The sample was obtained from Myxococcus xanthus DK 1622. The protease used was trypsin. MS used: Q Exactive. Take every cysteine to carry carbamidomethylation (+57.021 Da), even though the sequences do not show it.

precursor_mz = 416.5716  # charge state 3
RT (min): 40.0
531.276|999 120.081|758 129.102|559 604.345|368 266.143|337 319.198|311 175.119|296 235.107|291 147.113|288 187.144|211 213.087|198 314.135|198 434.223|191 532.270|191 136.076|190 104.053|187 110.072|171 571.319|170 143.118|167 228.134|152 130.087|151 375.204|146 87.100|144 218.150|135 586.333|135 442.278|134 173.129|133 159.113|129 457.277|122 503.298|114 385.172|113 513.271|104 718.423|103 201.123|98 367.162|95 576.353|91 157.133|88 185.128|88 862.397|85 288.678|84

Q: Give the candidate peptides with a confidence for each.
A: TKGGLFIPDTAK 99%

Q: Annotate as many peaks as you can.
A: Imm-F (120.081) | y1-H2O+ (129.102) | y1-NH3+ (130.087) | y1+ (147.113) | y2-NH3+ (201.123) | internal PD (213.087) | y2+ (218.150) | internal GGL (228.134) | y5++ (266.143) | internal PDT (314.135) | y3+ (319.198) | internal GGLF (375.204) | internal PDTA (385.172) | y4+ (434.223) | b5+ (457.277) | y5-H2O+ (513.271) | y5+ (531.276) | a6+ (576.353) | b6-H2O+ (586.333) | b6+ (604.345)

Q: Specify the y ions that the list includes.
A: y1, y2, y3, y4 and y5.